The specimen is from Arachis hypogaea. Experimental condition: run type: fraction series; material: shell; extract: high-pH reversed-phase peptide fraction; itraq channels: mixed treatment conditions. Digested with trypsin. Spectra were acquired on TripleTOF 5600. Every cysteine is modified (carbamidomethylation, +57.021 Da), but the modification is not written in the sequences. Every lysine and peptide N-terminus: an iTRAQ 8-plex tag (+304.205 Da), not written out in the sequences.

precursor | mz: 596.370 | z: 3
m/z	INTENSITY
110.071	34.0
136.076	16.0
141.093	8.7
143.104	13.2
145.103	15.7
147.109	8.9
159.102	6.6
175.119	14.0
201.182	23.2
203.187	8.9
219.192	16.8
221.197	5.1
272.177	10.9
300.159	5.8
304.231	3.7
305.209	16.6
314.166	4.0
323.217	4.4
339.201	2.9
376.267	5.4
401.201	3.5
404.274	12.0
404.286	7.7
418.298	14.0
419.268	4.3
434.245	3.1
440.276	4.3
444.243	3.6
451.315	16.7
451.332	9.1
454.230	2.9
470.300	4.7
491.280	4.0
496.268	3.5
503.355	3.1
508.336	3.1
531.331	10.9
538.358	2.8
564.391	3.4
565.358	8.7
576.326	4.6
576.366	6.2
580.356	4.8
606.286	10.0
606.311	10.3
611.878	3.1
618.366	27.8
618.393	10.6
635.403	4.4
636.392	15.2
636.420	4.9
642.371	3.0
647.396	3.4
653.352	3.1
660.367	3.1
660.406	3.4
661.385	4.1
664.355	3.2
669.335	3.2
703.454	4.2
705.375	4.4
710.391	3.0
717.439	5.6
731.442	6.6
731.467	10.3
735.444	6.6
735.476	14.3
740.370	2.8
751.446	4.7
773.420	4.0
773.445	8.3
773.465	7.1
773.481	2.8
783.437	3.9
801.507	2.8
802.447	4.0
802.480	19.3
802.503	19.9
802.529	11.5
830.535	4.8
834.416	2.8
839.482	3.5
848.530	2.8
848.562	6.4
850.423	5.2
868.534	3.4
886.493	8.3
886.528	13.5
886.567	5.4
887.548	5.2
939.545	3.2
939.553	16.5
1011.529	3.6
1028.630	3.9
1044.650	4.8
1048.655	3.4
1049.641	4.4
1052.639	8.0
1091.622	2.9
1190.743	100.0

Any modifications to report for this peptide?
No, nothing to report.

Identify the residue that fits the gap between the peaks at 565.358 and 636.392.
The step is 71.034; alanine (A) has residue mass 71.037 and matches it.

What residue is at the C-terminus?
It is lysine (K).

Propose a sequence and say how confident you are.
VVDLAHLVANK, probability 99%

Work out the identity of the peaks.
  451.315 y1
  565.358 y2
  636.392 y3
  735.476 y4
  848.562 y5
  404.286 b1
  503.355 b2
  618.366 b3
  731.467 b4
  802.503 b5
  939.553 b6
  1052.639 b7
  576.366 b8²⁺
  611.878 b9²⁺
  618.393 y3-H2O
  300.159 int DLA
  110.071 imm. H

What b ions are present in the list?
b1, b2, b3, b4, b5, b6, b7, b8 and b9.

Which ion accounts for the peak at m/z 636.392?
What appears at m/z 636.392 is y3, namely the last 3 residues (ANK), charge 1+.

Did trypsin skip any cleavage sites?
It has none.